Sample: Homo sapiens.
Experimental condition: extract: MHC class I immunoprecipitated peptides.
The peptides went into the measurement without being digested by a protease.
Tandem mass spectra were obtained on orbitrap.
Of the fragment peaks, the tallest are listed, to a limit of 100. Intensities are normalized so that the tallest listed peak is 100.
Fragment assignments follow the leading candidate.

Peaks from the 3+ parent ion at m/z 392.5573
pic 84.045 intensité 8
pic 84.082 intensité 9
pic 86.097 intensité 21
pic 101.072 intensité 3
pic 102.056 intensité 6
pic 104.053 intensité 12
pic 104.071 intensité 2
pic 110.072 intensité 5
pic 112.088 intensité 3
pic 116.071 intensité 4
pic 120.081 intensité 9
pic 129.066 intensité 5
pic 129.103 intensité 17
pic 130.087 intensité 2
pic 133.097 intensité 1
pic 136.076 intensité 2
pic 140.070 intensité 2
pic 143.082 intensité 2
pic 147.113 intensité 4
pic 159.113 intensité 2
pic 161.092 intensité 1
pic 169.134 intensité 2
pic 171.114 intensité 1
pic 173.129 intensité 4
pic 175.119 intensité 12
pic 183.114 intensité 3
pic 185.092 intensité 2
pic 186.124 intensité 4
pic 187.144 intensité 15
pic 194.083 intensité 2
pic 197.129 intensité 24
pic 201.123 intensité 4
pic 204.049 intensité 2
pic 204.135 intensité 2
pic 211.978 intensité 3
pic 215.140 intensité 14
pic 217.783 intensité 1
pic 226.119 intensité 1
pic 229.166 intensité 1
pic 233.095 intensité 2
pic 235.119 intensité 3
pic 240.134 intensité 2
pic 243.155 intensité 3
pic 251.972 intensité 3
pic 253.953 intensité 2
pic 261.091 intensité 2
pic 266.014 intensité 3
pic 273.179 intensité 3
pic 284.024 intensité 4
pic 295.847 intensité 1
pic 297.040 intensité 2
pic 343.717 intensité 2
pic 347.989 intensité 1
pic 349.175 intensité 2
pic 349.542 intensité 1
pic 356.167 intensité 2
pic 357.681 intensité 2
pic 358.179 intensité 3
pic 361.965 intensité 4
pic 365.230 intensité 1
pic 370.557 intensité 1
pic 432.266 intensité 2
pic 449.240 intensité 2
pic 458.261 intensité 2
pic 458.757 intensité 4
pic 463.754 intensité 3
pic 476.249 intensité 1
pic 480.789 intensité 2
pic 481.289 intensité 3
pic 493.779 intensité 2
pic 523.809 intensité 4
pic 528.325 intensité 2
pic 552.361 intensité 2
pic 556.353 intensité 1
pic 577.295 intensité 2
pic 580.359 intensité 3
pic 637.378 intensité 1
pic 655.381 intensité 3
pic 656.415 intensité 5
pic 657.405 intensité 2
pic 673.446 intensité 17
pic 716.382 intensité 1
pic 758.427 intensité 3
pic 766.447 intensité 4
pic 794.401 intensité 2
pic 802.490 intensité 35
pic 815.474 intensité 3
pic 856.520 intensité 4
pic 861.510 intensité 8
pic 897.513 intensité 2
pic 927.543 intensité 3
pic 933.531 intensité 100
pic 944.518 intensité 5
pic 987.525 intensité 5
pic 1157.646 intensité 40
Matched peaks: 175.12 (y1) | 432.27 (y3) | 273.18 (y4(2+)) | 673.45 (y5) | 802.49 (y6) | 933.53 (y7) | 523.81 (y8(2+)) | 349.54 (y8(3+)) | 528.33 (y4-NH3) | 656.42 (y5-NH3) | 458.26 (y7-H2O(2+)) | 458.76 (y7-NH3(2+)) | 356.17 (b3-H2O) | 102.06 (a1) | 215.14 (a2) | 233.10 (internal ME-CO) | 261.09 (internal ME) | 84.05 (imm(E-H2O)) | 84.08 (imm(K-NH3)) | 86.10 (imm(L/I)) | 104.05 (imm(M)) | 112.09 (imm(R-NH3))
Interpretation: EIMEKLTRR, secure, 99%
Elemental formula: C49H90N16O15S
Cleavages seen: 7 of 8
Species: Homo sapiens